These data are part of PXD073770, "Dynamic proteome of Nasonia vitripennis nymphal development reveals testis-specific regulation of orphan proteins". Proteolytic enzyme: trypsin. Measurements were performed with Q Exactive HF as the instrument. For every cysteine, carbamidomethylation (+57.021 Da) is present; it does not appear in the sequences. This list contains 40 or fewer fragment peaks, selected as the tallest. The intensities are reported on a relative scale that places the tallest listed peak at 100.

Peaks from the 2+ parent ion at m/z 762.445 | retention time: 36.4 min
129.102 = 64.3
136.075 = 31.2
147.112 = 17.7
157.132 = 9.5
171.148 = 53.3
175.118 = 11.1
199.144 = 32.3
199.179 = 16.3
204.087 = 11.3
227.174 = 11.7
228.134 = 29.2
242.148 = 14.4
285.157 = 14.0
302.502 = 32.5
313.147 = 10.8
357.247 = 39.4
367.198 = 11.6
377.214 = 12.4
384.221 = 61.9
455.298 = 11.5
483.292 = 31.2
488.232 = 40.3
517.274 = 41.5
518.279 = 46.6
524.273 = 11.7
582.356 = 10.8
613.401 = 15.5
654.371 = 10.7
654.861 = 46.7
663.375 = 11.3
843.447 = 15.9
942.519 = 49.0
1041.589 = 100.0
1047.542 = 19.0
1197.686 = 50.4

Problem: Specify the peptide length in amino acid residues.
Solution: 15 amino acid residues.

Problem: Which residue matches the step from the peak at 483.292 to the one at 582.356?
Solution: The spacing of 99.064 matches valine (V), whose residue mass is 99.068.

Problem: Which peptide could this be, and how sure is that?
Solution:
* VVQGVVVDDAGKPLK - 99%

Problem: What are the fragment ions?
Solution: 1041.589 [y10+], 129.102 [y1-H2O+], 384.221 [b4+], 171.148 [a2+], 1197.686 [y12+], 942.519 [y9+], 654.861 [y13-NH3++], 357.247 [y3+], 199.144 [b2+], 483.292 [b5+], 228.134 [VQ internal], 147.112 [y1+], 843.447 [y8+], 613.401 [y6+], 285.157 [VQG internal], 367.198 [b4-NH3+], 455.298 [a5+], 663.375 [y13++], 582.356 [b6+], 654.371 [y13-H2O++]

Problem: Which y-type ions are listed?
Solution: y1, y3, y6, y8, y9, y10, y12 and y13.

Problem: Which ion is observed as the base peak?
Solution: m/z 1041.589 represents y10+, namely the last 10 residues (VVDDAGKPLK), charge 1+.

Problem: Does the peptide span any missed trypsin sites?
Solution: No.